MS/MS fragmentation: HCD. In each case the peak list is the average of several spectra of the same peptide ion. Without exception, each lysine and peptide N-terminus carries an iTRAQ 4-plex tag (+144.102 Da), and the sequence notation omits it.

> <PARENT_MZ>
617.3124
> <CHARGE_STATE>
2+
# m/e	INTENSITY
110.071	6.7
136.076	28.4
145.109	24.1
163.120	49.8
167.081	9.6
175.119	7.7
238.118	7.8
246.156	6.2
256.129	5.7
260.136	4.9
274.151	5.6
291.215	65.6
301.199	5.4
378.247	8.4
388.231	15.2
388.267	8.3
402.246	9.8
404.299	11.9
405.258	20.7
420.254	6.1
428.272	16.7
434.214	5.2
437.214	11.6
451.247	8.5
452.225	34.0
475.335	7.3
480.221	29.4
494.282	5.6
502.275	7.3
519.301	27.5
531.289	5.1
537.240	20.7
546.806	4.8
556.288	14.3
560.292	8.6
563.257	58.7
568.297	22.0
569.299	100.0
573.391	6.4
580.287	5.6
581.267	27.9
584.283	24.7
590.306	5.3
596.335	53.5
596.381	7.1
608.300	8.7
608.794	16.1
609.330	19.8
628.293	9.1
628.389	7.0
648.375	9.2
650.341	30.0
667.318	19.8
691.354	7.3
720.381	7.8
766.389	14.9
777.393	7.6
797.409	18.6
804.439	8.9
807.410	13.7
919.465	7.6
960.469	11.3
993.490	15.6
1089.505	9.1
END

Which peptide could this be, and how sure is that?
- EYFMNNK (confidence 0.99)

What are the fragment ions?
136.076: Imm-Y, 145.109: tag ion, 246.156: a1, 274.151: b1, 291.215: y1, 388.231: y2-NH3, 405.258: y2, 437.214: b2, 502.275: y3-NH3, 519.301: y3, 556.288: a3, 584.283: b3, 608.794: parent-NH3^2, 650.341: y4, 797.409: y5, 960.469: y6

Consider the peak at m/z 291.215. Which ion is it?
Ion: y1. m/z: 291.215. Corresponds to the last residue (K), charge 1+.

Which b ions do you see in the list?
b1, b2 and b3.

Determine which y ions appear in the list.
y1, y2, y3, y4, y5 and y6.